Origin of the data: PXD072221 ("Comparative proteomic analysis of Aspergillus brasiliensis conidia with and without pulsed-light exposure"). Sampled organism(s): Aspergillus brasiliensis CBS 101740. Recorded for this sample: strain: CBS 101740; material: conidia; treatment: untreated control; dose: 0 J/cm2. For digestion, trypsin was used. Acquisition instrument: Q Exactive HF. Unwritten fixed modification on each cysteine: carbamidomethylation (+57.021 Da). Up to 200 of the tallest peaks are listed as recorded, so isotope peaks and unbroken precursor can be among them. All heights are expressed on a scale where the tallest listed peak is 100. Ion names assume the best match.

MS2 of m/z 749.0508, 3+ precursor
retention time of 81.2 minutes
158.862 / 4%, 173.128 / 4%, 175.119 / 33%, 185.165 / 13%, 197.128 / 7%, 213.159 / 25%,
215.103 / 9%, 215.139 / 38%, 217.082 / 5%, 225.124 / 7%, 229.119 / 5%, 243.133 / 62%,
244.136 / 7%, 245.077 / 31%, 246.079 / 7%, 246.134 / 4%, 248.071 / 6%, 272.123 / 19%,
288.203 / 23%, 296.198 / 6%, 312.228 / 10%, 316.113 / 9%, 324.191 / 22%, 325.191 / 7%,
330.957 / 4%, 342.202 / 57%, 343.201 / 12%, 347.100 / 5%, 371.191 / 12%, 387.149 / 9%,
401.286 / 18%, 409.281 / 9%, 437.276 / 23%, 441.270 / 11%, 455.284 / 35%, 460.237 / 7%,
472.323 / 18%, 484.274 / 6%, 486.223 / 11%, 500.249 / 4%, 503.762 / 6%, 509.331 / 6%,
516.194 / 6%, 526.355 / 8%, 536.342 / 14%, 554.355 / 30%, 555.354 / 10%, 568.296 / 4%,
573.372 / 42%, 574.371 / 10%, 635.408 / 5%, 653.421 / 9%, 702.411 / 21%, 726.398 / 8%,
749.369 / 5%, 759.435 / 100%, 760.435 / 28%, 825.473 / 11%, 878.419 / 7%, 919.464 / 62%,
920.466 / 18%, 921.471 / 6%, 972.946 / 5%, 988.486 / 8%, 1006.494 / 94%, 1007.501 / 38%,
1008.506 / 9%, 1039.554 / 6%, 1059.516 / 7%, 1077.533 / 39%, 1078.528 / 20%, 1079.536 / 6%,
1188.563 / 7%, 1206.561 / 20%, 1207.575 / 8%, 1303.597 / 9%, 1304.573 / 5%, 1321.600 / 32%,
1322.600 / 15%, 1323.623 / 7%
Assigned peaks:
ion	m/z
y1+	175.119
int(LV-CO)	185.165
int(LV)	213.159
int(VD)	215.103
a2+	215.139
int(DE-CO)	217.082
b2-H2O+	225.124
b2+	243.133
b2+ M+1	244.136
int(DE)	245.077
int(DE) M+1	246.079
int(SC)	248.071
int(VDG)	272.123
y2+	288.203
int(VLV)	312.228
int(DEA)	316.113
b3-H2O+	324.191
b3+	342.202
y6-NH3++	343.201
int(CGE)	347.100
int(VVDG)	371.191
int(DGVD)	387.149
y3+	401.286
b4-H2O+	437.276
b4+	455.284
y8++	460.237
y4+	472.323
a5+	526.355
b5-H2O+	536.342
b5+	554.355
b5+ M+1	555.354
y5+	573.372
y5+ M+1	574.371
b6-H2O+	635.408
b6+	653.421
y6+	702.411
y7+	759.435
y7+ M+1	760.435
b8+	825.473
y8+	919.464
y8+ M+1	920.466
y8+ M+2	921.471
y9-H2O+	988.486
y9+	1006.494
y9+ M+1	1007.501
y9+ M+2	1008.506
b10+	1039.554
y10-H2O+	1059.516
y10+	1077.533
y10+ M+1	1078.528
y10+ M+2	1079.536
y11-H2O+	1188.563
y11+	1206.561
y12-H2O+	1303.597
y12-NH3+	1304.573
y12+	1321.600
y12+ M+1	1322.600
Leading candidate: ELVLVVDGVDEASCGETALLR
Confidence in the match: 99%
Lower-ranked matches: none close
PTMs: only the fixed ones | Elemental formula: C95H161N25O35S | Calculated mass: 2244.1308 Da | Bonds covered: 18 of 20 | Organism: Aspergillus brasiliensis | Observed mass: 2244.131 Da | Residues the ladder does not order: E1-L2, D7-G8